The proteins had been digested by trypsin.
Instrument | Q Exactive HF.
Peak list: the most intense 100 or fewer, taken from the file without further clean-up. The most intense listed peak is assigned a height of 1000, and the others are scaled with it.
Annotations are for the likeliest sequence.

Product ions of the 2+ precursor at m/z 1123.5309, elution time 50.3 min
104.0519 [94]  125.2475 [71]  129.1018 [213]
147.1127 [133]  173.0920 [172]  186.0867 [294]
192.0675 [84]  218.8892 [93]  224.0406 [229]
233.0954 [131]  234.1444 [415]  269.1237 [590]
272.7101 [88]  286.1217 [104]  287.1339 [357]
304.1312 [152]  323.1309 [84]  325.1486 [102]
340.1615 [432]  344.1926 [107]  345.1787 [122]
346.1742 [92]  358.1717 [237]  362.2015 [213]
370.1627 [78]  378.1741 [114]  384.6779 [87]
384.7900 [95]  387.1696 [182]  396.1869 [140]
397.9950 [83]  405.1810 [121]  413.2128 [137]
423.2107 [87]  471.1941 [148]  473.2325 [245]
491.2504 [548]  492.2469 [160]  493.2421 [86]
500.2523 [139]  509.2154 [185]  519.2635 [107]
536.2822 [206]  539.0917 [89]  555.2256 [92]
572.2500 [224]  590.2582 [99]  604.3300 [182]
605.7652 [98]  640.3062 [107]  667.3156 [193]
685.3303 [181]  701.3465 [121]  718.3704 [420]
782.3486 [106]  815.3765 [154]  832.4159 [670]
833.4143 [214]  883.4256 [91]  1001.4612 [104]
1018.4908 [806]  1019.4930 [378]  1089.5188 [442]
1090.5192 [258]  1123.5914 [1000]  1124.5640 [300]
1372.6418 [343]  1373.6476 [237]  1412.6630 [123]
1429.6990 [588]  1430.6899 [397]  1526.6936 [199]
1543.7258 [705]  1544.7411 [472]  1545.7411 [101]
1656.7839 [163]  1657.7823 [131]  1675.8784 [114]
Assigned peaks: 104.0519 = imm(M); 129.1018 = y1-H2O; 147.1127 = y1; 173.0920 = internal TA; 186.0867 = b2; 233.0954 = internal MT; 234.1444 = y2; 269.1237 = b3-H2O; 286.1217 = internal TAM-H2O; 287.1339 = b3; 304.1312 = internal TAM; 340.1615 = b4-H2O; 344.1926 = y3-H2O; 345.1787 = y3-NH3; 358.1717 = b4; 362.2015 = y3; 405.1810 = internal TAMT; 471.1941 = b5-H2O; 473.2325 = y4-H2O; 491.2504 = y4; 572.2500 = b6-H2O; 590.2582 = b6; 604.3300 = y5; 685.3303 = b7-H2O; 701.3465 = y6-NH3; 718.3704 = y6; 815.3765 = y7-NH3; 832.4159 = y7; 833.4143 = y7 13C; 1001.4612 = y8-NH3; 1018.4908 = y8; 1019.4930 = y8 13C; 1089.5188 = y9; 1090.5192 = y9 13C; 1372.6418 = y11; 1373.6476 = y11 13C; 1412.6630 = y12-NH3; 1429.6990 = y12; 1430.6899 = y12 13C; 1526.6936 = y13-NH3; 1543.7258 = y13; 1544.7411 = y13 13C; 1545.7411 = y13 13C2
Peptide candidates:
1. GQTAMTINGPWAWNNIEQSK, fairly high, 90%
Modified residues: none
Molecular formula: C98H148N28O31S
Calculated monoisotopic mass: 2245.0586 Da
Precursor mass error: -5.1 ppm
Share of listed intensity explained: 70%
Bonds covered: 16 of 19
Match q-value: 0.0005
Precursor neutral mass: 2245.047 Da